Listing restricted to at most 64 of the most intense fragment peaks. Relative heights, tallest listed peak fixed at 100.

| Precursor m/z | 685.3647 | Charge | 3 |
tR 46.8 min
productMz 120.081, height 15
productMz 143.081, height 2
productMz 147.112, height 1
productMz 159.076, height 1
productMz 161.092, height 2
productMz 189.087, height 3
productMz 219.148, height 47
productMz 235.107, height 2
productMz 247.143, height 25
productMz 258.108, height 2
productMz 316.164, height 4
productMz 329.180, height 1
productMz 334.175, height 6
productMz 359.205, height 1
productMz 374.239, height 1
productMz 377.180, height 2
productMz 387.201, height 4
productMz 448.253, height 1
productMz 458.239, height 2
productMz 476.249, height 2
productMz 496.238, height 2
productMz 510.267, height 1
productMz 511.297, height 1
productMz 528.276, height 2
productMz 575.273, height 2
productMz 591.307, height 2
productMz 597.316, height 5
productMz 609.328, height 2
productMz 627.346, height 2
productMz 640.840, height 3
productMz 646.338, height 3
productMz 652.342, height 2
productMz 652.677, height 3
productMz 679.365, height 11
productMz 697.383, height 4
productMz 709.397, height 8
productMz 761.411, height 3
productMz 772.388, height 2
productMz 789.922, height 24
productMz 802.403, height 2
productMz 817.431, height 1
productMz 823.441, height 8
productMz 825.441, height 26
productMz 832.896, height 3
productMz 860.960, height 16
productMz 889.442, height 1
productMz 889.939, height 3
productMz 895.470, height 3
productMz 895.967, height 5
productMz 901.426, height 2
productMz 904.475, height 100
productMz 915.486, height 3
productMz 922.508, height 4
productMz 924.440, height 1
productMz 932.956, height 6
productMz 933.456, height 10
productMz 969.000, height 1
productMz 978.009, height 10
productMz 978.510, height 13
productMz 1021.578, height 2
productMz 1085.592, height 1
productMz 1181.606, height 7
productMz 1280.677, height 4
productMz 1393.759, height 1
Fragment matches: y1 = 147.112, y3 = 374.239, y4 = 511.297, y6 = 709.397, y7 = 823.441, y8 = 922.508, y9 = 1021.578, y10 = 1181.606, y10(2+) = 591.307, y11 = 1280.677, y11(2+) = 640.840, y12 = 1393.759, y12(2+) = 697.383, y13(2+) = 761.411, y14(2+) = 789.922, y15(2+) = 825.441, y16(2+) = 860.960, y17(2+) = 904.475, y18(2+) = 978.009, y18(3+) = 652.342, b2 = 247.143, b3 = 334.175, b5 = 476.249, y17-H2O(2+) = 895.470, y17-NH3(2+) = 895.967, y18-H2O(2+) = 969.000, b3-H2O = 316.164, b4-H2O = 387.201, b5-H2O = 458.239, b17-NH3(2+) = 889.442, a2 = 219.148, a5 = 448.253, p-H2O(3+) = 679.365, internal AA = 143.081, internal SA = 159.076, internal FS = 235.107, internal FSAA = 377.180, imm. F = 120.081, y18(3+) iso1 = 652.677, b17-NH3(2+) iso1 = 889.939, y18(2+) iso1 = 978.510
Leading candidate: VFSAAGQLVC[+57.0215]VVNPTHNLK
Reliability: 0.99
Next best: nothing close
Mods: carbamidomethylation on C10 | Elemental formula: C91H148N26O26S | Mass error: -2.7 ppm | Bond coverage: 16 of 18 | Neutral mass: 2053.072 Da | Stretches of unproven order: P14-T15, N17-L18

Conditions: Sample details: run type: standard. The method of fragmentation was HCD. The peptides are synthetic standards.